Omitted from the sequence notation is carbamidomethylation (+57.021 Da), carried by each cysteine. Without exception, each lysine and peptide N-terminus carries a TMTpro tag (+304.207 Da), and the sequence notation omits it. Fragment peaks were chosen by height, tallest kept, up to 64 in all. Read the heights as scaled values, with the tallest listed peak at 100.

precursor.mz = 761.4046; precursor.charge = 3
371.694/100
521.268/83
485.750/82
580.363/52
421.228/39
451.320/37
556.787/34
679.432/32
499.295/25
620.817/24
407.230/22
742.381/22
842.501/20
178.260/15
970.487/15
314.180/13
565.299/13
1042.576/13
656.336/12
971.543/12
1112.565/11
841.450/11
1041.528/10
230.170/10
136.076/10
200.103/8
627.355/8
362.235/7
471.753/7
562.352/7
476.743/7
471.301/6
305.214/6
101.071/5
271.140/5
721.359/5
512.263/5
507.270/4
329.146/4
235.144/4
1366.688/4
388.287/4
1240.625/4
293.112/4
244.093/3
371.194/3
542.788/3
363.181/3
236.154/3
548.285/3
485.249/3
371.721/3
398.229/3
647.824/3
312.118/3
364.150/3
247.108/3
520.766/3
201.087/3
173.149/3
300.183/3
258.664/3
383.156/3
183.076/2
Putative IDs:
1) GHQDVEAAQAEYVEK (99%)
Elemental formula: C87[13C]14H158N22[15N]4O33; Calculated mass: 2281.1836 Da; Intensity explained: 86%; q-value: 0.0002; Protein: Propionyl-CoA carboxylase beta chain, mitochondrial (Pccb, Q99MN9); Location: 477-491; Organism: Mus musculus
Identified fragments: [(451.32, "y(1)+"), (580.36, "y(2)+"), (679.43, "y(3)+"), (842.50, "y(4)+"), (971.54, "y(5)+"), (1042.58, "y(6)+"), (362.24, "b(1)+"), (499.30, "b(2)+"), (627.36, "b(3)+"), (314.18, "b(3)++"), (742.38, "b(4)+"), (371.69, "b(4)++"), (841.45, "b(5)+"), (421.23, "b(5)++"), (970.49, "b(6)+"), (485.75, "b(6)++"), (1041.53, "b(7)+"), (521.27, "b(7)++"), (1112.57, "b(8)+"), (556.79, "b(8)++"), (1240.63, "b(9)+"), (620.82, "b(9)++"), (656.34, "b(10)++"), (562.35, "y(2)-H2O+"), (363.18, "b(4)-NH3++"), (476.74, "b(6)-H2O++"), (512.26, "b(7)-H2O++"), (647.82, "b(10)-NH3++"), (471.30, "a(2)+"), (183.08, "int. EA-H2O"), (200.10, "int. AQ"), (201.09, "int. EA"), (244.09, "int. QD"), (271.14, "int. AAQ"), (293.11, "int. EY"), (329.15, "int. QAE"), (364.15, "int. AEY"), (371.19, "int. VEAA"), (101.07, "imm(Q)"), (136.08, "imm(Y)"), (305.21, "whole tag")]

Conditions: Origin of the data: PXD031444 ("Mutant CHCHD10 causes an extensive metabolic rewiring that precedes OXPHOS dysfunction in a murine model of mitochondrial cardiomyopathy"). Origin (species): Mus musculus. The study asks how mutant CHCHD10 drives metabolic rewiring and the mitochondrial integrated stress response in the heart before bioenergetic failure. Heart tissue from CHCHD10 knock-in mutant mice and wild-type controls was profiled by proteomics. Sample conditions: material: heart. Proteins were proteolysed with trypsin. Run on Orbitrap Fusion Lumos, fragmented with HCD.